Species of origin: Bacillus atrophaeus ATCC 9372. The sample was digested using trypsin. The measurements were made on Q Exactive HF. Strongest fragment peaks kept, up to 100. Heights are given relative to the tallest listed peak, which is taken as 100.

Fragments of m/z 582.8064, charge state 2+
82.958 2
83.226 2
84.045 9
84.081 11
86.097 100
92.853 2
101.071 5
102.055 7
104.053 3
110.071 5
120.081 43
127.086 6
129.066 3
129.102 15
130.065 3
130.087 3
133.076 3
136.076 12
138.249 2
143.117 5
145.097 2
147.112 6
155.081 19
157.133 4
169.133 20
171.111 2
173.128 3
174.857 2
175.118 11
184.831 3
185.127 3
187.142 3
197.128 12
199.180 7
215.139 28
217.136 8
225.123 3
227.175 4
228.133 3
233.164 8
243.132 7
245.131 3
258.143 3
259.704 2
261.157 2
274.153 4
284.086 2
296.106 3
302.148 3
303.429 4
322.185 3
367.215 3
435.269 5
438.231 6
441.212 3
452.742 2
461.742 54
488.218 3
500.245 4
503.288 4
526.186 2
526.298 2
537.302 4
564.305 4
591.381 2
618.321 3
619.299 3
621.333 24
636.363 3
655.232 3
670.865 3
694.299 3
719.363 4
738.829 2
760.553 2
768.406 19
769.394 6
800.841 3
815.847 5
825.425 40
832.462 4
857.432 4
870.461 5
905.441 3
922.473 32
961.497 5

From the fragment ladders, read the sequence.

The precursor has m/z 582.8064 and charge 2+, which gives a neutral mass of 1163.598 Da.

Start at 19.018 (water plus a proton) and follow the y series from the C-terminus:
y1 175.118: +156.100 = R
y2 322.185: +147.067 = F
y3 435.269: +113.084 = L/I
y4 564.305: +129.036 = E
y5 621.333: +57.028 = G
y6 768.406: +147.073 = F
y7 825.425: +57.019 = G
y8 922.473: +97.048 = P
Last y ion to MH+: 242.13 = a gap that could be E + L/I, or K + N

Reading, N- to C-terminus: <242.13>PGFGELFR (unresolved stretches are given as masses). L = Leu or Ile.

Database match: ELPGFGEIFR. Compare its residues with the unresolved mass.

242.13: EL, 242.127 by calculation
The peptide's calculated mass is 1163.598 Da.

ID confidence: firm, 99%
Marked peaks: y1 at 175.12, y2 at 322.19, y3 at 435.27, y4 at 564.31, y5 at 621.33, y6 at 768.41, y7 at 825.43, y8 at 922.47, y8²⁺ at 461.74, b2 at 243.13, y8-NH3 at 905.44, y8-H2O²⁺ at 452.74, b2-H2O at 225.12, a1 at 102.06, a2 at 215.14, PG-CO internal at 127.09, PG internal at 155.08, IF-CO internal at 233.16, IF internal at 261.16, PGF internal at 302.15, imm. E-H2O at 84.05, imm. L/I at 86.10, imm. F at 120.08